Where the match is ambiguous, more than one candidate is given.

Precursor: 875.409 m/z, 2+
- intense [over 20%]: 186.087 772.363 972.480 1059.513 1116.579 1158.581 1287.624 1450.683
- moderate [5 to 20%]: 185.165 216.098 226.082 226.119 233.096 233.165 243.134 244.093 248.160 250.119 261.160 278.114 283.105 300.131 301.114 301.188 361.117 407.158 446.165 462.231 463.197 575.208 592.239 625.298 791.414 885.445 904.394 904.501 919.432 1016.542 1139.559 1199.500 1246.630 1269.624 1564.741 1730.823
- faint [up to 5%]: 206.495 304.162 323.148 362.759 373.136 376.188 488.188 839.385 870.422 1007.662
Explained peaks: 1059.513 y9, 1158.581 y10, 1287.624 y11, 1450.683 y12, 972.480 y8, 186.087 b2, 772.363 y6, 1564.741 y13, 233.165 internal-LF-CO, 885.445 y7, 625.298 y5, 300.131 b3, 462.231 y4, 278.114 internal-NY, 1269.624 y11-H2O, 407.158 internal-NYE, 250.119 internal-NY-CO, 261.160 internal-LF, 463.197 b4, 283.105 b3-NH3, 446.165 b4-NH3, 592.239 b5, 575.208 b5-NH3, 304.162 y2
Candidate: NANYEVSSLFYGTER (0.99)
Cleavages seen: 11 of 14; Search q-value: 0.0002; Species: Saccharomyces cerevisiae

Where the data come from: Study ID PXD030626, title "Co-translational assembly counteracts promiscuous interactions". Organism(s): Saccharomyces cerevisiae. Sample conditions: material: affinity pull-down eluate. enzyme=trypsin. Note that the instrument was Orbitrap Fusion Lumos. Multiply charged fragments may be listed at their singly charged m/z, since the data were charge-deconvoluted.